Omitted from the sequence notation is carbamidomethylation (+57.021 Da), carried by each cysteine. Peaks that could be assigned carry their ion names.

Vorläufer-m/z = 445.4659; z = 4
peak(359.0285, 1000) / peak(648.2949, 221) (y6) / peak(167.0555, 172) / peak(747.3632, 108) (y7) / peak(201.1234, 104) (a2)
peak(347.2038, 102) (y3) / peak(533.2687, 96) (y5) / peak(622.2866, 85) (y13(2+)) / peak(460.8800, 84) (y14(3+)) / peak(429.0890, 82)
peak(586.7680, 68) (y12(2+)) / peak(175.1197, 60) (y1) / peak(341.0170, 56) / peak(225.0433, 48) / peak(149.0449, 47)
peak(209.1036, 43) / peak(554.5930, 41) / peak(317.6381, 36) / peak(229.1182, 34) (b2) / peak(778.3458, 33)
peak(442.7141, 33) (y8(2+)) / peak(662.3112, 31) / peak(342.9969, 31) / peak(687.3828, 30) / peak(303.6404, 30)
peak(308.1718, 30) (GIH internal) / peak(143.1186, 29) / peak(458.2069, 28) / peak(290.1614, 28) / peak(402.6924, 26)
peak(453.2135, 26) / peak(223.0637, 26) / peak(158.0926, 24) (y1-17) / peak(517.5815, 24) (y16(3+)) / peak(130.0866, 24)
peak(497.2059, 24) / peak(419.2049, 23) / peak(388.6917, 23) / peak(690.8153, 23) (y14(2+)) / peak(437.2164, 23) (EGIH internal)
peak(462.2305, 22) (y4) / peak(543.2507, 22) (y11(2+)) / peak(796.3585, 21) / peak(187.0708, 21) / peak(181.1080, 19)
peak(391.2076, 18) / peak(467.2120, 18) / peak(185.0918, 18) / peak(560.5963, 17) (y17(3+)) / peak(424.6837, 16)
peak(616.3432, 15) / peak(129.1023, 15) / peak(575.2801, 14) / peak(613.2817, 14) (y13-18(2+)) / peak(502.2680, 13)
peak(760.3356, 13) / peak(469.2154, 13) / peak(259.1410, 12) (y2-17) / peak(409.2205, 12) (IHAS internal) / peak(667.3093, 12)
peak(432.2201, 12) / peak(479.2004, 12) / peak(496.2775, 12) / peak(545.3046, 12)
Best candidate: VEGIHASGGSHVDADATR - 99%
Modified residues: none
Formula: C72H115N25O28
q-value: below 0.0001
Protein's organism: Myxococcus xanthus
Precursor neutral mass: 1777.834 Da

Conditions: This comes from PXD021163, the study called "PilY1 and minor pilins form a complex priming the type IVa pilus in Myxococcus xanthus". The sample was prepared from Myxococcus xanthus DK 1622. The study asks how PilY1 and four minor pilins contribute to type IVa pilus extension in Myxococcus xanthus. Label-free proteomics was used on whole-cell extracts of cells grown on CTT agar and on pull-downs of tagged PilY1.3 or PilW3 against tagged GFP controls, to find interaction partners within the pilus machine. Experimental condition: strain: DK1622 derivative. Enzyme: trypsin. The data come from Q Exactive.